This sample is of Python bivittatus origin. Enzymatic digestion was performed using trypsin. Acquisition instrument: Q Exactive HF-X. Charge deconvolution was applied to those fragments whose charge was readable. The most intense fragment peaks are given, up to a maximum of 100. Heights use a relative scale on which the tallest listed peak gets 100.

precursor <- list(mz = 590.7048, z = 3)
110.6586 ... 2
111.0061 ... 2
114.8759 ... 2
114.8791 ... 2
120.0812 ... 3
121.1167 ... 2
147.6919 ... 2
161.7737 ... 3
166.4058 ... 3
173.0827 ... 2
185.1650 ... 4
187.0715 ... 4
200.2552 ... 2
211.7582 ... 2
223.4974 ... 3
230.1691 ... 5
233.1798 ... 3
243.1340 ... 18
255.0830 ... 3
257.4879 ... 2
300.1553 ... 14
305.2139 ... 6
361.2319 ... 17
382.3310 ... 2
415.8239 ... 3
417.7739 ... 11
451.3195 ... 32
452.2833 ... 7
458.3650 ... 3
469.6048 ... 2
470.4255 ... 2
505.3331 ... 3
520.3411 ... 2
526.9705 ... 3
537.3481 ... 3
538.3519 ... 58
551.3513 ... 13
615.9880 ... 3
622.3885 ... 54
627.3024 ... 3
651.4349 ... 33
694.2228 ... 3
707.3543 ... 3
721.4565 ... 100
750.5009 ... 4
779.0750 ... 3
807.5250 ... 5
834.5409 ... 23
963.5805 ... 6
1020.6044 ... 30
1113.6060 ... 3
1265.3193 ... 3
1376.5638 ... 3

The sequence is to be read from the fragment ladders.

The 3+ precursor at m/z 590.7048 corresponds to a neutral mass of 1769.093 Da.

y ladder, starting at 19.018 for water plus a proton, read from the C-terminus:
y1 451.3195: +432.3017 = K(+304.21)
y2 538.3519: +87.0324 = S
y3 651.4349: +113.0830 = L/I
y4 750.5009: +99.0660 = V
y5 807.5250: +57.0241 = G
Remaining mass between the last y ion and MH+: 962.57 = a stretch of undetermined residues

b ions read from the N-terminal end; the starting point is a proton (1.007):
b1 452.2833: +451.2760 = F with the terminal +304.21
b2 551.3513: +99.0680 = V
b3 622.3885: +71.0372 = A
b4 721.4565: +99.0680 = V
b5 834.5409: +113.0844 = L/I
b6 963.5805: +129.0396 = E
b7 1020.6044: +57.0239 = G

The match is the peptide (+304.21)-FVAVLEGVLSK(+304.21). Its calculated mass is 1769.095 Da. The masses do not tell L from I, so that choice is not read from the ladders.

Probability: 99%
Matched peaks: Imm-F at 120.0812; int EG at 187.0715; int LE at 243.1340; int LEG at 300.1553; intact tag at 305.2139; y1 at 451.3195; b1 at 452.2833; y2-H2O at 520.3411; y2 at 538.3519; b2 at 551.3513; b3 at 622.3885; y3 at 651.4349; b4 at 721.4565; y4 at 750.5009; y5 at 807.5250; b5 at 834.5409; b6 at 963.5805; b7 at 1020.6044